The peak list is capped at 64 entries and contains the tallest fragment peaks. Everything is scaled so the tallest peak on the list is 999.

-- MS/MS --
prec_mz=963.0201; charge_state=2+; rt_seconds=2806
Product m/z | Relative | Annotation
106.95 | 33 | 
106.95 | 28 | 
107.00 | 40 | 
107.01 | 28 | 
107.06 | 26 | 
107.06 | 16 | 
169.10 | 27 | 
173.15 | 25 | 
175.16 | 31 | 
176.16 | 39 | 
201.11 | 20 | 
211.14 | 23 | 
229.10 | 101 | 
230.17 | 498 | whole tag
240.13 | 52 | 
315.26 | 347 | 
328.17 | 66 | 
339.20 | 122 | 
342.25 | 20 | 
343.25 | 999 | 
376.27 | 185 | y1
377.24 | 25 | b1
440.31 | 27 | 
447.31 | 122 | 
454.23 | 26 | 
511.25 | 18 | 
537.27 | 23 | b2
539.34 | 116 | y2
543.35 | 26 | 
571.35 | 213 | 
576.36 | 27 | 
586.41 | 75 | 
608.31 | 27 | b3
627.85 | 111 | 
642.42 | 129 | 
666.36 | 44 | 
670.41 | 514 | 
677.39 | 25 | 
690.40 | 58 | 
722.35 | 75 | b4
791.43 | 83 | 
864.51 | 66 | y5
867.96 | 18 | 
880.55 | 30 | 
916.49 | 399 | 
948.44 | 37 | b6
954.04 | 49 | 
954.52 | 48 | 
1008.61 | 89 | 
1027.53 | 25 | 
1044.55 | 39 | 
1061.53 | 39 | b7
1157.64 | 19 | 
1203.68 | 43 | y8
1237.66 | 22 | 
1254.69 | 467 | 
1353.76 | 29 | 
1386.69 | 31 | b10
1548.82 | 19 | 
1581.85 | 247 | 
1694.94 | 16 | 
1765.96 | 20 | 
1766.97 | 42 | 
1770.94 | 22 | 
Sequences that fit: {"(+229.16)-FC(+57.02)ANPELPLDYK(+229.16)": 0.90}
Monoisotopic mass: 1924.0170 Da
Mass error: +4.5 ppm
Bonds covered: 8 of 11
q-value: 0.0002
Measured neutral mass: 1924.026 Da
Residues the ladder does not order: P5-E6, P8-D10
Probable second peptide in the scan: (+229.16)-LPMVPLQPENEAK(+229.16), 2+, precursor 962.56. Ions: 440.31 -> b2, 447.31 -> y2, 571.35 -> b3, 576.36 -> y3, 670.41 -> b4, 690.40 -> y4, 880.55 -> b6, 916.49 -> y6, 1008.61 -> b7, 1044.55 -> y7, 1157.64 -> y8, 1254.69 -> y9, 1353.76 -> y10, 1581.85 -> y12

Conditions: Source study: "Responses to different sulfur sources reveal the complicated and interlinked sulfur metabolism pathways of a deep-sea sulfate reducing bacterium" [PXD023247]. Sample: Oceanidesulfovibrio marinus. Proteins were proteolysed with trypsin. MS2 spectra: HCD, acquired on Q Exactive Plus.